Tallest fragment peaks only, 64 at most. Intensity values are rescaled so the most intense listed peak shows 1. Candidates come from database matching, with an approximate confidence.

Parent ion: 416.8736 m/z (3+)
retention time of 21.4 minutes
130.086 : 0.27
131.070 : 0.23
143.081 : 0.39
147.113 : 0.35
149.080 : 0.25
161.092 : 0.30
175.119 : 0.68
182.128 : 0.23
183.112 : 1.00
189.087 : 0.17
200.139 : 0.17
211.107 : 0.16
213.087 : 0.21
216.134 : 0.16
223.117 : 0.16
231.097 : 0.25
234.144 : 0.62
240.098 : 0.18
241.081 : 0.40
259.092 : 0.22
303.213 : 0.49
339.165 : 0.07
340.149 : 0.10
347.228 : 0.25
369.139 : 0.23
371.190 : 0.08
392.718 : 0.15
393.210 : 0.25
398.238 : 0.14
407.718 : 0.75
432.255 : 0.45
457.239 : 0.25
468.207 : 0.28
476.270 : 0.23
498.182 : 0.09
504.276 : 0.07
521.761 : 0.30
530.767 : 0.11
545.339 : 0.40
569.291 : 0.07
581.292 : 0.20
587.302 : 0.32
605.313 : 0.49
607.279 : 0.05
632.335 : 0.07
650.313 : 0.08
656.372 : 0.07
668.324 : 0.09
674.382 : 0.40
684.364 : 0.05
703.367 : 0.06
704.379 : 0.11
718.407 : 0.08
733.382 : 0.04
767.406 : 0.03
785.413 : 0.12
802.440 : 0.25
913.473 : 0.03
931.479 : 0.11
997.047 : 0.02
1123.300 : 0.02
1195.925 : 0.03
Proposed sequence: STEEQEIEKR
Estimated confidence: very strong, 99%
Also possible: none
Modified residues: none
Monoisotopic mass: 1247.5994 Da
Precursor mass error: -0.3 ppm
Matched intensity: 35%
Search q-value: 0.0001
Organism: Mus musculus
Precursor neutral mass: 1247.599 Da
Residues whose order the peaks leave open: none
Assignments:
mz,ion
175.119,y1
303.213,y2
432.255,y3
545.339,y4
674.382,y5
802.440,y6
931.479,y7
530.767,y8 2+
581.292,y9 2+
189.087,b2
656.372,y5-H2O
785.413,y6-NH3
392.718,y6-H2O 2+
393.210,y6-NH3 2+
913.473,y7-H2O
457.239,y7-H2O 2+
521.761,y8-H2O 2+
161.092,a2
371.190,QEI internal

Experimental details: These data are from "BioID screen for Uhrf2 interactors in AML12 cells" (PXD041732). Taxonomy: Mus musculus. Sample conditions: strain: AML12; material: hepatocyte cell line cells; genotype: doxycycline-inducible Uhrf2-BioID; treatment: doxycycline + MG-132; dose: doxycycline 10 ug/ml, MG-132 5 uM; medium: DMEM, 10% FBS, 1% penicillin/streptomycin, 50 uM biotin; extract: streptavidin pull-down of biotinylated proteins. Digested with trypsin. The instrument used was Q Exactive HF.